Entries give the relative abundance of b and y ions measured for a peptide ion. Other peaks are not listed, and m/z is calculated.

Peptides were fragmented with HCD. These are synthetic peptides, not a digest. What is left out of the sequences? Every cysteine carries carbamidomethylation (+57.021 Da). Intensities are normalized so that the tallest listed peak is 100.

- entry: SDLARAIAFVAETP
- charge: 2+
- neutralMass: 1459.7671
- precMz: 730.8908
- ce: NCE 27
ProductMz	RelativeIntensity	assignment
116.071	100	y1
217.118	96	y2
316.150	2	b3
346.161	5	y3
387.187	1	b4
399.727	4	b8(2+)
417.198	5	y4
473.261	37	b9(2+)
516.266	4	y5
522.795	91	b10(2+)
543.289	4	b5
558.314	77	b11(2+)
614.326	6	b6
622.835	33	b12(2+)
663.335	2	y6
673.359	63	b13(2+)
727.410	32	b7
798.447	32	b8
945.515	73	b9
1044.584	94	b10
1115.621	53	b11
1244.663	67	b12
1345.711	52	b13

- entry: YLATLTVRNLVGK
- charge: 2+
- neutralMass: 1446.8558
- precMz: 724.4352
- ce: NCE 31
ProductMz	RelativeIntensity	assignment
147.113	76	y1
204.134	100	y2
277.155	42	b2
303.203	39	y3
348.192	19	b3
416.287	9	y4
449.239	10	b4
516.795	26	b9(2+)
550.843	10	y10(2+)
573.338	18	b10(2+)
586.362	44	y11(2+)
642.904	14	y12(2+)
686.431	9	y6
886.547	36	y8
918.541	25	b8
999.631	14	y9
1032.584	48	b9
1100.679	20	y10
1145.668	41	b10
1171.716	48	y11
1244.736	58	b11
1301.758	11	b12

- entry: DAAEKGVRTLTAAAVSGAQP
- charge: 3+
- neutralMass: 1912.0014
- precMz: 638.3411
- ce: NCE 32
ProductMz	RelativeIntensity	assignment
116.071	81	y1
187.071	8	b2
244.129	5	y2
258.108	9	b3
315.166	4	y3
387.151	7	b4
521.288	1	b10(2+)
571.812	2	b11(2+)
607.330	11	b12(2+)
621.844	2	y13(2+)
642.849	40	b13(2+)
678.367	100	b14(2+)
727.902	22	b15(2+)
771.418	9	b16(2+)
799.928	17	b17(2+)
827.437	2	b8
835.447	8	b18(2+)
899.495	6	y19(2+)
928.485	1	b9
1041.569	2	b10
1213.654	3	b12
1284.691	5	b13
1355.728	8	b14
1454.796	4	b15

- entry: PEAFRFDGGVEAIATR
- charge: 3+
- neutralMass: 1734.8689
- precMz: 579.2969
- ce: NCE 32
ProductMz	RelativeIntensity	assignment
175.119	13	y1
227.103	27	b2
230.648	4	y4(2+)
276.167	7	y2
298.140	6	b3
301.158	3	b5(2+)
347.204	32	y3
374.692	1	b6(2+)
432.206	9	b7(2+)
460.288	25	y4
489.227	14	b9(2+)
531.325	42	y5
538.762	9	b10(2+)
601.309	1	b5
603.283	16	b11(2+)
638.801	8	b12(2+)
646.341	4	y12(2+)
660.367	42	y6
719.875	16	y13(2+)
755.394	100	y14(2+)
759.436	3	y7
816.457	2	y8
819.915	89	y15(2+)
863.405	3	b7
873.479	10	y9
920.426	2	b8
977.448	19	b9
988.506	3	y10
1076.516	7	b10
1135.574	2	y11
1205.559	3	b11
1276.596	3	b12

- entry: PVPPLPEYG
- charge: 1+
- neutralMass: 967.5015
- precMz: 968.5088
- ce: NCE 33
ProductMz	RelativeIntensity	assignment
197.128	6	b2
239.103	2	y2
294.181	2	b3
391.234	2	b4
465.198	22	y4
504.318	4	b5
578.282	2	y5
675.335	5	y6
772.388	100	y7

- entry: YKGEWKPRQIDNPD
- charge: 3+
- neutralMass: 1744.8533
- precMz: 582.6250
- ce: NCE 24
ProductMz	RelativeIntensity	assignment
231.098	69	y2
292.166	7	b2
345.140	3	y3
478.230	2	b4
523.283	1	b8(2+)
634.823	2	y10(2+)
643.854	3	b10(2+)
664.309	1	b5
701.367	15	b11(2+)
727.855	22	y12(2+)
758.389	100	b12(2+)
791.902	2	y13(2+)
792.404	3	b6
954.464	2	y8

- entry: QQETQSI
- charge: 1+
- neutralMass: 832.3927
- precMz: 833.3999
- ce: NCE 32
ProductMz	RelativeIntensity	assignment
132.102	23	y1
257.124	100	b2
347.193	23	y3
386.167	93	b3
487.215	60	b4
702.305	23	b6

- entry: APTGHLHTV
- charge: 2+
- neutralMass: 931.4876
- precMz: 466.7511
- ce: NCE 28
ProductMz	RelativeIntensity	assignment
110.071	2	imm H
118.086	2	y1
169.097	22	b2
219.134	25	y2
270.145	6	b3
303.672	2	y5(2+)
327.166	2	b4
332.182	3	y6(2+)
356.193	14	y3
357.688	16	b7(2+)
382.706	10	y7(2+)
408.212	24	b8(2+)
431.233	100	y8(2+)
464.225	4	b5
469.277	5	y4
577.309	6	b6
606.336	7	y5
663.357	20	y6
714.368	16	b7
764.405	47	y7
861.458	7	y8

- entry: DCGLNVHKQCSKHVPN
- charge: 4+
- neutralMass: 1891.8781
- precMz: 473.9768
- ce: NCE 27
ProductMz	RelativeIntensity	assignment
133.061	32	y1
230.114	44	y2
276.065	18	b2
329.182	2	y3
333.086	2	b3
483.246	9	y12(3+)
520.940	14	y13(3+)
539.947	100	y14(3+)
549.280	5	y9(2+)
555.265	3	b14(3+)
587.615	3	b15(3+)
593.291	8	y15(3+)
617.809	6	y10(2+)
667.343	4	y11(2+)
681.368	4	y6
724.365	6	y12(2+)

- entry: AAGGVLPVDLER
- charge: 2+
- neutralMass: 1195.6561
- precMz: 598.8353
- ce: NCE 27
ProductMz	RelativeIntensity	assignment
143.081	6	b2
175.119	1	y1
200.103	2	b3
257.124	12	b4
356.193	23	b5
364.701	7	y6(2+)
417.246	3	y3
421.243	7	y7(2+)
469.277	12	b6
532.273	2	y4
631.341	2	y5
728.394	100	y6
841.478	52	y7
940.546	6	y8
997.568	4	y9
1054.589	14	y10

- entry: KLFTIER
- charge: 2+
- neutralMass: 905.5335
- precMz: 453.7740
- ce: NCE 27
ProductMz	RelativeIntensity	assignment
175.119	7	y1
242.186	8	b2
304.162	2	y2
389.255	2	b3
417.246	5	y3
518.293	20	y4
665.362	100	y5
778.446	63	y6

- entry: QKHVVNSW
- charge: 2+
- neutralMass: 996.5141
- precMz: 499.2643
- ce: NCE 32
ProductMz	RelativeIntensity	assignment
205.097	100	y1
257.161	7	b2
292.129	93	y2
371.188	5	y6(2+)
394.220	15	b3
406.172	6	y3
435.235	6	y7(2+)
493.288	23	b4
592.357	13	b5
706.399	13	b6
741.368	14	y6
793.432	16	b7
869.463	7	y7

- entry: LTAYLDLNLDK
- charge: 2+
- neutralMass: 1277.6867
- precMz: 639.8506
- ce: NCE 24
ProductMz	RelativeIntensity	assignment
147.113	4	y1
215.139	56	b2
262.140	4	y2
286.176	7	b3
375.224	4	y3
449.239	13	b4
489.267	9	y4
497.266	7	y8(2+)
532.785	7	y9(2+)
562.324	7	b5
583.309	7	y10(2+)
602.351	13	y5
677.350	4	b6
717.378	51	y6
830.462	64	y7
993.525	58	y8
1064.562	100	y9
1165.610	20	y10

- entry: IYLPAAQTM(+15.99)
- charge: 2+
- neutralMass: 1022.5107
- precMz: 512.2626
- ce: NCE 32
ProductMz	RelativeIntensity	assignment
166.053	51	y1
267.101	50	y2
277.155	100	b2
390.239	5	b3
395.159	7	y3
466.197	8	y4
537.234	2	y5
558.329	3	b5
629.366	2	b6
634.286	43	y6
747.371	8	y7